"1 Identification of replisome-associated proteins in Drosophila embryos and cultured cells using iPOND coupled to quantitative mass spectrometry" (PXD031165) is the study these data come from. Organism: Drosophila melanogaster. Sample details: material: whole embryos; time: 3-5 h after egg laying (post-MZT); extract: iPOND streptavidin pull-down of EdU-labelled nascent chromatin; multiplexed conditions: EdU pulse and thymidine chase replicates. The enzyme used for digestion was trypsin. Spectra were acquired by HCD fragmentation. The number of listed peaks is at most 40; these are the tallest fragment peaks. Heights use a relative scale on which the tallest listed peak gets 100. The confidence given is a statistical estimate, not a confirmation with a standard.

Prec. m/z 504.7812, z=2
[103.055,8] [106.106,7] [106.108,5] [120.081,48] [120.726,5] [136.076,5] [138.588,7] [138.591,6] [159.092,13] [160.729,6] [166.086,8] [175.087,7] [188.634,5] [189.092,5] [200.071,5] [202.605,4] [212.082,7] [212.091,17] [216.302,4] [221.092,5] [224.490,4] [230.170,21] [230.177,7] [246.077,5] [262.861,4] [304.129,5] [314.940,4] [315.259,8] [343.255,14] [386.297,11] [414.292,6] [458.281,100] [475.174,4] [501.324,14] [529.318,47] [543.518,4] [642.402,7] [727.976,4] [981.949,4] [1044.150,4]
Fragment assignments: imm F = 120.081, y1 = 166.086, cleaved tag = 230.170, a1 = 315.259, b1 = 343.255, b2 = 458.281, a3 = 501.324, b3 = 529.318, b4 = 642.402
Assignment: (tmt)-LDALSNF
Probability correct: 95%
PTMs: a TMT 6/10/11-plex tag on the N-terminus; Molecular formula: C43[13C]4H74N9[15N]O14; Calculated mass: 1007.5491 Da; Bond coverage: 5 of 6; Measured neutral mass: 1007.548 Da; Peptide ends: one end was not made by the enzyme